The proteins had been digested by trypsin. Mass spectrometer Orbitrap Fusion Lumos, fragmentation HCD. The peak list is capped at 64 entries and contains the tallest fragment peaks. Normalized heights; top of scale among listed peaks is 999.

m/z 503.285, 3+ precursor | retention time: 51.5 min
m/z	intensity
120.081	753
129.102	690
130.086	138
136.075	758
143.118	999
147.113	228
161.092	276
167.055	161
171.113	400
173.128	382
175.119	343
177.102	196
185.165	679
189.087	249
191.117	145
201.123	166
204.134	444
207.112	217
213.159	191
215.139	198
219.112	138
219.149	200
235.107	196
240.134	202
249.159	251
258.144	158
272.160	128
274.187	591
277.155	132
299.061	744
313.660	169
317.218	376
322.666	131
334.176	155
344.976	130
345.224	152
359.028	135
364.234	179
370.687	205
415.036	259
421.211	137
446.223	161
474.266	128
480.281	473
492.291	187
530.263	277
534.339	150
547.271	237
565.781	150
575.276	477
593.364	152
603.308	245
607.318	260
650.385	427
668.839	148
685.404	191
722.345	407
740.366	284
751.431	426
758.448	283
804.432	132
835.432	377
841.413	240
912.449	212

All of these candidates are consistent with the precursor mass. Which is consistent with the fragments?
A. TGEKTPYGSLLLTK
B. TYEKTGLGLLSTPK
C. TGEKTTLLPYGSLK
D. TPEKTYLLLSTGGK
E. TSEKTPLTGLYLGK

Option: E; peptide: TSEKTPLTGLYLGK.

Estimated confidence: 0.99
Fragment assignments: y1 = 147.113, y2 = 204.134, y3 = 317.218, y4 = 480.281, y5 = 593.364, y6 = 650.385, y7 = 751.431, b2 = 189.087, b4 = 446.223, b5 = 547.271, b6²⁺ = 322.666, y1-H2O = 129.102, y1-NH3 = 130.086, b6-H2O²⁺ = 313.660, a2 = 161.092, internal LTG = 272.160, internal GLY = 334.176, immonium Y = 136.075